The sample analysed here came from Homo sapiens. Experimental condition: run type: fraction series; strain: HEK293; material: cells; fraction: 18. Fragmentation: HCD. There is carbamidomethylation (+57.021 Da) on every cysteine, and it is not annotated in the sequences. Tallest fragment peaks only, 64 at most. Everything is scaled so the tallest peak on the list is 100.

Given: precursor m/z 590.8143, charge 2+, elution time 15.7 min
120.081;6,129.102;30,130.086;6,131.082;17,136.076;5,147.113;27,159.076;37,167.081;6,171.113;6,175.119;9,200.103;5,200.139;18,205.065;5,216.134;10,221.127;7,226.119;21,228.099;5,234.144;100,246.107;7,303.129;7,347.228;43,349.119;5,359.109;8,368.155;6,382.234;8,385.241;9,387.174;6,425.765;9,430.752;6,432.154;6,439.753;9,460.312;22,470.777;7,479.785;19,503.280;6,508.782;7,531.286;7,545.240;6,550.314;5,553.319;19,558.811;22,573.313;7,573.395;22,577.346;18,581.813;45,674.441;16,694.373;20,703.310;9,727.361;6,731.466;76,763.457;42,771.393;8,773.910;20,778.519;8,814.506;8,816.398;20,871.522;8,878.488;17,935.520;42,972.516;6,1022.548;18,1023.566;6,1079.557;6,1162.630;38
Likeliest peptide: TGSGM[Oxidation]GTLLLSK (50%); alternatively TGSGM[Oxidation]GTLLISK (50%)
The sequence fits with Ile and with Leu.
Precursor neutral mass: 1179.614 Da
Explained peaks under the best match: 147.113 (y1), 234.144 (y2), 347.228 (y3), 460.312 (y4), 573.395 (y5), 674.441 (y6), 731.466 (y7), 439.753 (y8++), 935.520 (y9), 1022.548 (y10), 159.076 (b2), 246.107 (b3), 303.129 (b4), 129.102 (y1-H2O), 130.086 (y1-NH3), 216.134 (y2-H2O), 430.752 (y8-H2O++), 871.522 (y9-CH4SO), 531.286 (y11-H2O++), 228.099 (b3-H2O), 432.154 (b5-H2O), 703.310 (b8-H2O), 816.398 (b9-H2O), 131.082 (a2), 558.811 (prec-CH4SO++), 581.813 (prec-H2O++), 205.065 (GM[Oxidation] internal), 349.119 (GSGM[Oxidation] internal), 385.241 (GTLL internal)